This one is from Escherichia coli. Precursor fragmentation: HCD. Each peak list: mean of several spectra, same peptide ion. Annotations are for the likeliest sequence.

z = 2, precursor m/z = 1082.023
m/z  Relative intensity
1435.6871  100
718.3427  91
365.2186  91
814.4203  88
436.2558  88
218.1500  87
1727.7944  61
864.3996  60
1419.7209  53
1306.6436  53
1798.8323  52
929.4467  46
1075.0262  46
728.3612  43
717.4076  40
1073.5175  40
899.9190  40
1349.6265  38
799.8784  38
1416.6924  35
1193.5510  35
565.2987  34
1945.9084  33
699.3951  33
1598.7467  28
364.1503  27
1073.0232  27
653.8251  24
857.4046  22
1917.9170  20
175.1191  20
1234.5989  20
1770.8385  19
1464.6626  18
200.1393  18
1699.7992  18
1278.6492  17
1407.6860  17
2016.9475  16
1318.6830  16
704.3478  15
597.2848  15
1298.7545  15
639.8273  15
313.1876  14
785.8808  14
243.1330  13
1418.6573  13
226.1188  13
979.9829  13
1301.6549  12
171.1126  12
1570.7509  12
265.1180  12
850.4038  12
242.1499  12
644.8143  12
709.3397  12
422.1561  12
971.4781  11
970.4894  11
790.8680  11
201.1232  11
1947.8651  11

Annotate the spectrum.
  218.1500 y2 +AK
  365.2186 y3 +F
  436.2558 y4 +A
  565.2987 y5 +E
  728.3612 y6 +Y
  857.4046 y7 +E
  970.4894 y8 +L
  1234.5989 y10 +TY
  1349.6265 y11 +D
  1464.6626 y12 +N[Deamidated]
  979.9829 y16^2
  699.3951 b6
  814.4203 b7 +N[Deamidated]
  929.4467 b8 +D
  1193.5510 b10 +TY
  597.2848 b10^2
  1306.6436 b11 +L
  653.8251 b11^2
  1435.6871 b12 +E
  718.3427 b12^2
  1598.7467 b13 +Y
  799.8784 b13^2
  1727.7944 b14 +E
  864.3996 b14^2
  1798.8323 b15 +A
  899.9190 b15^2
  1945.9084 b16 +F
  2016.9475 b17 +A
  200.1393 y2-H2O
  201.1232 y2-NH3
  644.8143 b11-H2O^2
  1418.6573 b12-NH3
  709.3397 b12-H2O^2
  790.8680 b13-H2O^2
  1278.6492 a11
  1407.6860 a12
  1570.7509 a13
  1699.7992 a14
  1770.8385 a15
  1917.9170 a16
  1073.0232 precursor-H2O^2
  1073.5175 precursor-NH3^2
  226.1188 internal-PQ
  242.1499 internal-QI
  243.1330 internal-LE
  265.1180 internal-TY
  364.1503 internal-YEA
  422.1561 internal-EYE
  971.4781 y8 iso1

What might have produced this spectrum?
{"FGPQIRN[Deamidated]DTYLEYEAFAK": "98%"}